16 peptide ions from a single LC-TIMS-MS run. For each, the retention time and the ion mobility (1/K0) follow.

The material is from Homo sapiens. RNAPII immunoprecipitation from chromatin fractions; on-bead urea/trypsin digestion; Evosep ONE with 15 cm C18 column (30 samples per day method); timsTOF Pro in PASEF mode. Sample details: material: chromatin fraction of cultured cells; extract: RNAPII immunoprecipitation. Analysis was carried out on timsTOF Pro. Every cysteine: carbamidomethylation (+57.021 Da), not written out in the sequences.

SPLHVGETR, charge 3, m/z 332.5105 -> 1/K0 0.687, RT 9.4 min
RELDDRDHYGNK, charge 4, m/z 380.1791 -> 1/K0 0.709, RT 5.6 min
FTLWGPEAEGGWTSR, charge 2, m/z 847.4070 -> 1/K0 1.027, RT 35.2 min
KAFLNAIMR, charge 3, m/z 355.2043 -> 1/K0 0.715, RT 22.4 min
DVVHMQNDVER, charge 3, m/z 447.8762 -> 1/K0 0.746, RT 13.5 min
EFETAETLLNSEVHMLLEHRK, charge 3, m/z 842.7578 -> 1/K0 1.043, RT 40.1 min
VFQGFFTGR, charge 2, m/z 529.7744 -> 1/K0 0.836, RT 28.8 min
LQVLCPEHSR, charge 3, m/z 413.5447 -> 1/K0 0.726, RT 14.1 min
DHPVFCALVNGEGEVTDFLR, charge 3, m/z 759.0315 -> 1/K0 0.917, RT 40.3 min
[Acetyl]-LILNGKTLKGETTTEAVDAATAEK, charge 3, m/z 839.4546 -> 1/K0 0.974, RT 26.3 min
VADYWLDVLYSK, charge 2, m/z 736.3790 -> 1/K0 0.985, RT 40.8 min
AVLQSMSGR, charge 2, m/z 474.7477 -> 1/K0 0.787, RT 13.5 min
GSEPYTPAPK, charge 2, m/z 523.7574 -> 1/K0 0.819, RT 10.5 min
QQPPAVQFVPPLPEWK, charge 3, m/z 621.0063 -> 1/K0 0.914, RT 38.8 min
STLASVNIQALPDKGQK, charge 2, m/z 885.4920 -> 1/K0 1.105, RT 21.7 min
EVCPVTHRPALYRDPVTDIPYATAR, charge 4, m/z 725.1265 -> 1/K0 0.974, RT 23.1 min